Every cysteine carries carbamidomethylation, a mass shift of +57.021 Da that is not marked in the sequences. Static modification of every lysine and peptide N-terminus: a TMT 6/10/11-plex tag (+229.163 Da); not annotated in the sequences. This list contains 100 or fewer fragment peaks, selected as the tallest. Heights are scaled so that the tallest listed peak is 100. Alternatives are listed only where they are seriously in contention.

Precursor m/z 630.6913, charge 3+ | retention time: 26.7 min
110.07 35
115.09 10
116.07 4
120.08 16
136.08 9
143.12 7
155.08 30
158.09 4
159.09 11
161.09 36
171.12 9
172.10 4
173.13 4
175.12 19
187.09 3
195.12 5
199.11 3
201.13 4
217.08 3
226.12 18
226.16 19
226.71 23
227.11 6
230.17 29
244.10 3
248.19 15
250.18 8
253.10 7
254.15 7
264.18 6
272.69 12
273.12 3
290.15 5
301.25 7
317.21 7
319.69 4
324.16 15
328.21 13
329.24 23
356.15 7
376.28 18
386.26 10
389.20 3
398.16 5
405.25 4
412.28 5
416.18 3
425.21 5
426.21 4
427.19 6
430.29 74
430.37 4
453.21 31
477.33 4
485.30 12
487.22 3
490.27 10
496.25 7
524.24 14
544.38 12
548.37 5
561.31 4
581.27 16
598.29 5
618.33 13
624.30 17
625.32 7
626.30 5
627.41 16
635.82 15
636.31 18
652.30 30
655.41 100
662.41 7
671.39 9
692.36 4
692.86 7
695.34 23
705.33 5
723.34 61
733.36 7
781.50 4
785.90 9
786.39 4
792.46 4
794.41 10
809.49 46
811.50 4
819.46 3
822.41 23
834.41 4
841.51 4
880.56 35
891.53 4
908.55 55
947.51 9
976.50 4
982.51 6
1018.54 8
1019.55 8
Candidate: VTPQPGVPPEEAGAAVAA (0.85); alternatively something unlisted (0.15)
PTMs: only the fixed ones | Elemental formula: C81[13C]4H137N20[15N]O27 | Calculated mass: 1889.0097 Da | Precursor error: +22.4 ppm | Matched intensity: 41% | Bond coverage: 6 of 17 | Observed mass: 1889.052 Da | Cleavage: one end was not made by the enzyme | Residues whose order the peaks leave open: P3-Q4, P5-G6, P8-V16
Assignments: y2+ (161.09), intact tag (230.17), PGV internal (254.15), a1+ (301.25), PPE internal (324.16), b1+ (329.24), PEE internal (356.15), b2-H2O+ (412.28), PEEA internal (427.19), b2+ (430.29), PPEE internal (453.21), PPEEA internal (524.24), PPEEAG internal (581.27), a4+ (627.41), b4+ (655.41), a6+ (781.50), b6-NH3+ (792.46), b6+ (809.49), a7+ (880.56), b7-NH3+ (891.53), b7+ (908.55), y11+ (982.51)

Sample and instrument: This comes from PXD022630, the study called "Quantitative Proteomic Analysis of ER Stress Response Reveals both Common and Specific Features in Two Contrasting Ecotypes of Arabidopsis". The sample under study is from Arabidopsis thaliana. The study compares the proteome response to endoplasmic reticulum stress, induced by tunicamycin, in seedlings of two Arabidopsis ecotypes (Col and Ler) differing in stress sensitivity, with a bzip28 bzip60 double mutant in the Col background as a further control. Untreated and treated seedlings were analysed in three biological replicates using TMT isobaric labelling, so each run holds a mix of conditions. Sample conditions: material: whole seedlings. Cleaved with trypsin. Instrument used: Q Exactive. Fragmentation used: HCD.